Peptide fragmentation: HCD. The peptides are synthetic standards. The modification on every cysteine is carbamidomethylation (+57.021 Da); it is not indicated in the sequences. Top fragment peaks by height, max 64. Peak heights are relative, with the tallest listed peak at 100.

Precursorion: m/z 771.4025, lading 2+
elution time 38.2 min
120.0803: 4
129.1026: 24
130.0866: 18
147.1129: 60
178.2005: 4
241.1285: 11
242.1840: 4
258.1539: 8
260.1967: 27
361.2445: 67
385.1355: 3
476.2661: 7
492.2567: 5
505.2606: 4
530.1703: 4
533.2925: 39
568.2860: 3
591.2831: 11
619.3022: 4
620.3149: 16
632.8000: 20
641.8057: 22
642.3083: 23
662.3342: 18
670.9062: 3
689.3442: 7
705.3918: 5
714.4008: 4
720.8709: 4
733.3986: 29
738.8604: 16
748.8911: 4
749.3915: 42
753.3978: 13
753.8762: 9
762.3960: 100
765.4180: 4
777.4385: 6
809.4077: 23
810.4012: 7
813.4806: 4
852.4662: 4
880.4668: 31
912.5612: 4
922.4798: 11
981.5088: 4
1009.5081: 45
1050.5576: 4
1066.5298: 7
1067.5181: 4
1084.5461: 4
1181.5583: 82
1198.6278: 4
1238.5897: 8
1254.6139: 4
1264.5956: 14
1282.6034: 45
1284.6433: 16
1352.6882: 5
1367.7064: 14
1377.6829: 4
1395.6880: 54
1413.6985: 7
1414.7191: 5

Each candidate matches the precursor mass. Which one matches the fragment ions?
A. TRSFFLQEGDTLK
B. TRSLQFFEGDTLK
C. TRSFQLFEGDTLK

Which one? C, TRSFQLFEGDTLK. b and y ions with a match: 20 for A, 21 for B and 23 for C.

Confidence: confident, 99%
Peak identities: 762.3960 prec-H2O++ | 1181.5583 b10+ | 361.2445 y3+ | 147.1129 y1+ | 1395.6880 b12+ | 1282.6034 b11+ | 1009.5081 b8+ | 533.2925 y5+ | 880.4668 b7+ | 733.3986 b6+ | 260.1967 y2+ | 129.1026 y1-H2O+ | 809.4077 y7+ | 642.3083 b11++ M+1 | 641.8057 b11++ | 632.8000 b11-H2O++ | 662.3342 y6+ | 130.0866 y1-NH3+ | 1284.6433 y11+ | 620.3149 b5+ | 1264.5956 b11-H2O+ | 922.4798 y8+ | 241.1285 b2-NH3+ | 591.2831 b10++ | 258.1539 b2+ | 476.2661 y4+ | 689.3442 b12-H2O++ | 1066.5298 b9+ | 492.2567 b4+ | 720.8709 y12++ | 242.1840 y2-H2O+ | 120.0803 imm F | 981.5088 a8+ | 505.2606 b8++ | 1377.6829 b12-H2O+ | 1254.6139 a11+ | 852.4662 a7+